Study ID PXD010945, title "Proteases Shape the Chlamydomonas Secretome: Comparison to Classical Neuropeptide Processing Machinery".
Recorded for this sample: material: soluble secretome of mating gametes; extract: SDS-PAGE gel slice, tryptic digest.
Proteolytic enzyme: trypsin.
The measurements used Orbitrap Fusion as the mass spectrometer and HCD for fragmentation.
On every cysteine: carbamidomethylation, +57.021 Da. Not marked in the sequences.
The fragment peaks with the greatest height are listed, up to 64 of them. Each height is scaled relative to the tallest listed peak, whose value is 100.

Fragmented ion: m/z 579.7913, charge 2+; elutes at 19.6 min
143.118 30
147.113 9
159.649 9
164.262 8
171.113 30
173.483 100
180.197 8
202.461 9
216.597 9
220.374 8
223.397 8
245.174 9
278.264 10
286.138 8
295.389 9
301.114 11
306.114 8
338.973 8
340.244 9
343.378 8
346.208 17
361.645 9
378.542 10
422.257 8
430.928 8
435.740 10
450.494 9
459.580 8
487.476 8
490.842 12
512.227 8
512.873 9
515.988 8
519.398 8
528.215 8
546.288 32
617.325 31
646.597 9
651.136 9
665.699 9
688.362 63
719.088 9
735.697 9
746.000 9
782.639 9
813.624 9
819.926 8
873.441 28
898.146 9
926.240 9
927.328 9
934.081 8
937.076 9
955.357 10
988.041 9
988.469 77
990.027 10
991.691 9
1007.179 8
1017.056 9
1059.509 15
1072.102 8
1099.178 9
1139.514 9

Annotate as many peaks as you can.
147.11 y1, 346.21 y4, 546.29 y6, 617.33 y7, 688.36 y8, 873.44 y10, 988.47 y11, 1059.51 y12, 171.11 b2, 286.14 b3, 143.12 a2, 301.11 internal DGQ

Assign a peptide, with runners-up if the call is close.
VADGQAAAEGAAK
Confidence: confident

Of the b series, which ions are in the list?
b2 and b3.

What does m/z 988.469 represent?
Peak m/z 988.469 -> y11: the last 11 residues (DGQAAAEGAAK), charge 1+.

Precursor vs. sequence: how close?
The computed m/z is 579.7911; the error is therefore +0.3 ppm.

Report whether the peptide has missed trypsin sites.
Zero.